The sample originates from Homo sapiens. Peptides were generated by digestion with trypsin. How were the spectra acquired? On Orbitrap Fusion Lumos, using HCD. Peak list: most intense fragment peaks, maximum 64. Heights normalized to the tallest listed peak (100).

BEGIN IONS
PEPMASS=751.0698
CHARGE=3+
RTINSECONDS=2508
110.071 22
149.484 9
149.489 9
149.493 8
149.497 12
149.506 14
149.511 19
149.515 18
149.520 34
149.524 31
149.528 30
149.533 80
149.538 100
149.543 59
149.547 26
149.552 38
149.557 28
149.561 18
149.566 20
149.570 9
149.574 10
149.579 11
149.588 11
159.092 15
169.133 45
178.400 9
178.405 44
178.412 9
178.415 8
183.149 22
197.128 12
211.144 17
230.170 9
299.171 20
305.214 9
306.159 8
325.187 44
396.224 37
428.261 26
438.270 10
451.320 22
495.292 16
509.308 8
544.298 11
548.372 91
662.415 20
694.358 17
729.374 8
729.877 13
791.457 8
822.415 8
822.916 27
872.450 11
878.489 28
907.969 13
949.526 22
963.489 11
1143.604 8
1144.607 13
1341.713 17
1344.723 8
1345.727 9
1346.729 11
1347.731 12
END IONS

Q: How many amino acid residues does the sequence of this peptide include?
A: Residues: 18.

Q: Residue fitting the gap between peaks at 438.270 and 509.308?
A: The residue mass of alanine (A) is 71.037, which matches the gap of 71.038.

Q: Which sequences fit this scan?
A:
  IPVQAVWAGWGHASENPK[TMTpro] (0.99)

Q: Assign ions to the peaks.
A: 548.372 y2 | 325.187 int(PVQ) | 396.224 int(PVQA) | 878.489 y5 | 451.320 y1 | 183.149 a2 | 949.526 y6 | 110.071 Imm-H | 662.415 y3 | 299.171 int(VQA) | 211.144 b2 | 495.292 int(PVQAV) | 159.092 Imm-W | 729.877 y11++ isotope | 438.270 b4 | 305.214 whole tag | 729.374 y11++ | 791.457 y4 | 509.308 b5 | 822.415 y12++ | 1143.604 y8

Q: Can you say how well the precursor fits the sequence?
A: m/z (calc) = 751.0696; error = +0.2 ppm.

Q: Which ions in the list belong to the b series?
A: b2, b4 and b5.

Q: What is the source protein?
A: Acetyl-CoA carboxylase 1 (ACACA, Q13085), residues 200 to 217 (shared; other genes: 1).